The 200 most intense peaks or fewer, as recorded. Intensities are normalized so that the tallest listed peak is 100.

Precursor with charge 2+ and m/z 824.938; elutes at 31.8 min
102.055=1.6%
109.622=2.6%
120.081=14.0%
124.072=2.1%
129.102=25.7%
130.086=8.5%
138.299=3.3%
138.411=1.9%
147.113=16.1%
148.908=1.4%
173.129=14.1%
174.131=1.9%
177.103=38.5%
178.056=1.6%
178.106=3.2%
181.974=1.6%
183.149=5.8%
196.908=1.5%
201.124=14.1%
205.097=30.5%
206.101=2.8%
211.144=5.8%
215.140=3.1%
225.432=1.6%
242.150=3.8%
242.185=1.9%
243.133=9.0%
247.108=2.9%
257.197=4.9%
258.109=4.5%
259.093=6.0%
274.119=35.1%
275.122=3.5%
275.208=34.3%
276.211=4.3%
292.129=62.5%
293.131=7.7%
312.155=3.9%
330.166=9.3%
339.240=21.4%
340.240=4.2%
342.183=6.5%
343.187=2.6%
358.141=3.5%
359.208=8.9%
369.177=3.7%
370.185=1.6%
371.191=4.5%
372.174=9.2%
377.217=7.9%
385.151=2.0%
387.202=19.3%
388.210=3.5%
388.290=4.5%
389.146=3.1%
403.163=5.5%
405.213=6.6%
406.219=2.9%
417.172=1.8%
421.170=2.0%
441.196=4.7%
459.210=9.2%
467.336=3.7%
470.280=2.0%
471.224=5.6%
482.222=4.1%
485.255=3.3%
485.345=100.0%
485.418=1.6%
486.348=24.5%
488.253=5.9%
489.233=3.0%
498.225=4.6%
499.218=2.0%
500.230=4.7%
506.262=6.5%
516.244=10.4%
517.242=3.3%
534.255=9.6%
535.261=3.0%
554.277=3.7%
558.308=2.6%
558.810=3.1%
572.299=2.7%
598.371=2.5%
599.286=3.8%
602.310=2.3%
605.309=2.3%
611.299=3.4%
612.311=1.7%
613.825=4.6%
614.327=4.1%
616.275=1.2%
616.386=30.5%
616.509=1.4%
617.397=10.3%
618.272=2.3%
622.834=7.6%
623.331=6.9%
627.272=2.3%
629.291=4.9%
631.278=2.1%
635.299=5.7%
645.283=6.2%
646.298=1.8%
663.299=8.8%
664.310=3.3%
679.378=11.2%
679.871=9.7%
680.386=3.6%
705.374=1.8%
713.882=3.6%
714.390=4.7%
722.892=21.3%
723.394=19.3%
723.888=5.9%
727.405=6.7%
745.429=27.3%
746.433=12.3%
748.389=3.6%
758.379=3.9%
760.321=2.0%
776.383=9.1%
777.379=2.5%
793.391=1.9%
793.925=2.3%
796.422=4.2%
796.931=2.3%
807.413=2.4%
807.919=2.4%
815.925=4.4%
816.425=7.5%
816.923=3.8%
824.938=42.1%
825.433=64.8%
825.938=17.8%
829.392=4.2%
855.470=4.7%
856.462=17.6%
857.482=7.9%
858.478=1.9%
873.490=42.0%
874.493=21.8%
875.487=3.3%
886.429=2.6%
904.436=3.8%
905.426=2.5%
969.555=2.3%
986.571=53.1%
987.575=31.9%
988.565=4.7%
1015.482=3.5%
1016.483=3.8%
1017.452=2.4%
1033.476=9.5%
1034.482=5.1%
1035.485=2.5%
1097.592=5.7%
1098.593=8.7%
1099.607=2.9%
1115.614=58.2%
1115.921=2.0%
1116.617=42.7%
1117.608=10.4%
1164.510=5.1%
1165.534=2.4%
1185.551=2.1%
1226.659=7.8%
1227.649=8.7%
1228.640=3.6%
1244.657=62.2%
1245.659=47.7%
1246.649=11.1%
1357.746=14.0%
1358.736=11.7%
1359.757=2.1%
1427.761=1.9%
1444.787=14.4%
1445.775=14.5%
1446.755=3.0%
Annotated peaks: 147.113 -> y1 +K, 275.208 -> y2 +K, 388.290 -> y3 +I, 485.345 -> y4 +P, 616.386 -> y5 +M, 745.429 -> y6 +E, 873.490 -> y7 +Q, 986.571 -> y8 +L, 1115.614 -> y9 +E, 558.308 -> y9(2+), 1244.657 -> y10 +E, 622.834 -> y10(2+), 1357.746 -> y11 +L, 679.378 -> y11(2+), 1444.787 -> y12 +S, 722.892 -> y12(2+), 796.422 -> y13(2+) +F, 205.097 -> b2 +GF, 292.129 -> b3 +S, 405.213 -> b4 +L, 534.255 -> b5 +E, 663.299 -> b6 +E, 776.383 -> b7 +L, 904.436 -> b8 +Q, 1033.476 -> b9 +E, 129.102 -> y1-H2O, 130.086 -> y1-NH3, 257.197 -> y2-H2O, 467.336 -> y4-H2O, 855.470 -> y7-H2O, 856.462 -> y7-NH3, 969.555 -> y8-NH3, 1097.592 -> y9-H2O, 1098.593 -> y9-NH3, 1226.659 -> y10-H2O, 613.825 -> y10-H2O(2+), 1427.761 -> y12-NH3, 713.882 -> y12-H2O(2+), 274.119 -> b3-H2O, 387.202 -> b4-H2O, 516.244 -> b5-H2O, 645.283 -> b6-H2O, 758.379 -> b7-H2O, 886.429 -> b8-H2O, 1015.482 -> b9-H2O, 177.103 -> a2, 377.217 -> a4, 506.262 -> a5, 748.389 -> a7, 815.925 -> precursor-H2O(2+), 816.425 -> precursor-NH3(2+), 824.938 -> precursor(2+), 173.129 -> internal-SL-CO, 183.149 -> internal-PI-CO, 201.124 -> internal-SL, 211.144 -> internal-PI, 215.140 -> internal-LE-CO, 242.150 -> internal-LQ, 242.185 -> internal-IK, 243.133 -> internal-LE, 258.109 -> internal-QE, 259.093 -> internal-EE, 312.155 -> internal-SLE-H2O, 330.166 -> internal-SLE, 339.240 -> internal-PIK, 342.183 -> internal-MPI, 358.141 -> internal-EMP, 371.191 -> internal-ELQ, 372.174 -> internal-LEE, 389.146 -> internal-QEM, 459.210 -> internal-SLEE, 470.280 -> internal-MPIK, 102.055 -> E immonium, 120.081 -> F immonium, 174.131 -> internal-SL-CO 13C, 178.106 -> a2 13C, 206.101 -> b2 13C, 275.122 -> b3-H2O 13C, 276.211 -> y2 13C, 293.131 -> b3 13C, 340.240 -> internal-PIK 13C, 343.187 -> internal-MPI 13C, 406.219 -> b4 13C, 486.348 -> y4 13C, 535.261 -> b5 13C, 558.810 -> y9(2+) 13C, 614.327 -> y10-H2O(2+) 13C, 623.331 -> y10(2+) 13C, 723.394 -> y12(2+) 13C, 746.433 -> y6 13C, 796.931 -> y13(2+) 13C, 816.923 -> precursor-NH3(2+) 13C, 825.433 -> precursor(2+) 13C, 825.938 -> precursor(2+) 13C2, 874.493 -> y7 13C, 987.575 -> y8 13C, 1016.483 -> b9-H2O 13C, 1034.482 -> b9 13C, 1035.485 -> b9 13C2, 1116.617 -> y9 13C, 1245.659 -> y10 13C
Possible peptides:
* GFSLEELQEMPIKK [0.99]
Elemental formula: C74H121N17O23S | Matched intensity: 83% | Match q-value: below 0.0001 | Source protein: Small ribosomal subunit protein uS19 (rps19, Q6LX07) | Organism: Methanococcus maripaludis

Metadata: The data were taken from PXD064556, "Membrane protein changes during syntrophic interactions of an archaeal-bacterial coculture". Organisms in this study: Nitratidesulfovibrio vulgaris str. Hildenborough and Methanococcus maripaludis S2. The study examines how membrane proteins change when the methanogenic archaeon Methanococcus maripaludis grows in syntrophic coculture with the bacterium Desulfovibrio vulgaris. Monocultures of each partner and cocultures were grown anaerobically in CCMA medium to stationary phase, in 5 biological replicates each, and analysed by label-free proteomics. Sample details: treatment: monoculture; material: whole cells; medium: CCMA medium, anaerobic, 37 °C; time: stationary phase. The protein sample was treated with trypsin for digestion. The measurements used Orbitrap Exploris 480 as the mass spectrometer and HCD for fragmentation.